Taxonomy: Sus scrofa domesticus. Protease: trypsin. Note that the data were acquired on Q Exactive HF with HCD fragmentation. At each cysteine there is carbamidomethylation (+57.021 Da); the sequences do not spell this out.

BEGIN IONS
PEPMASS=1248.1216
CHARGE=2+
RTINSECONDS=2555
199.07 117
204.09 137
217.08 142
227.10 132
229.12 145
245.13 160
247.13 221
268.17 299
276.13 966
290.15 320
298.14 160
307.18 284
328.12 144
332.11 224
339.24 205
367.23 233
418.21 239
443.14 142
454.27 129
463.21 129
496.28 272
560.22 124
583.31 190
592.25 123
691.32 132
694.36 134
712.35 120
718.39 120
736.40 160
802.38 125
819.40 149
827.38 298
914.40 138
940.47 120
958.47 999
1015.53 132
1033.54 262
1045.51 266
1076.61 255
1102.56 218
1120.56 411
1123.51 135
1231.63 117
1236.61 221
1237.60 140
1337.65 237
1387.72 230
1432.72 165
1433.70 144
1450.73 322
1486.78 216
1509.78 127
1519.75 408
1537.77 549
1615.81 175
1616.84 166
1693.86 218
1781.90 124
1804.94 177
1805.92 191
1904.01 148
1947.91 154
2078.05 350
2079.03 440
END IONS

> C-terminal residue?
Leucine or isoleucine, i.e. L/I.

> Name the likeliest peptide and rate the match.
AAFQPEASPSHLTLSPGLVESEDL, 99%

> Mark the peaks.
{"internal ES-H2O": 199.07, "internal ES": 217.08, "internal PE": 227.10, "y2-H2O": 229.12, "y2": 247.13, "internal PGL": 268.17, "internal FQ": 276.13, "b3": 290.15, "internal PEA": 298.14, "internal SED": 332.11, "internal PGLV": 367.23, "b4": 418.21, "y4": 463.21, "internal PGLVE": 496.28, "internal PGLVES": 583.31, "y5": 592.25, "y6": 691.32, "b8": 802.38, "y9-H2O": 940.47, "y9": 958.47, "y10": 1045.51, "b11": 1123.51, "b12": 1236.61, "b13": 1337.65, "b14-H2O": 1432.72, "b14-NH3": 1433.70, "b14": 1450.73, "y14": 1509.78, "b15-H2O": 1519.75, "b15": 1537.77, "y16": 1693.86, "b18": 1804.94, "b19": 1904.01, "y20": 2078.05}

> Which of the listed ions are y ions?
y2, y4, y5, y6, y9, y10, y14, y16 and y20.

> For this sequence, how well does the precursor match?
+2.4 ppm, based on a calculated m/z of 1248.1187.

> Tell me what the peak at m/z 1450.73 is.
The peak at m/z 1450.73 is assigned to b14, which represents the first 14 residues (AAFQPEASPSHLTL), charge 1+.

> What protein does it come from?
Palladin (A0A8D1TUU9), residues 1330 to 1353; it is shared, with other genes numbering 7.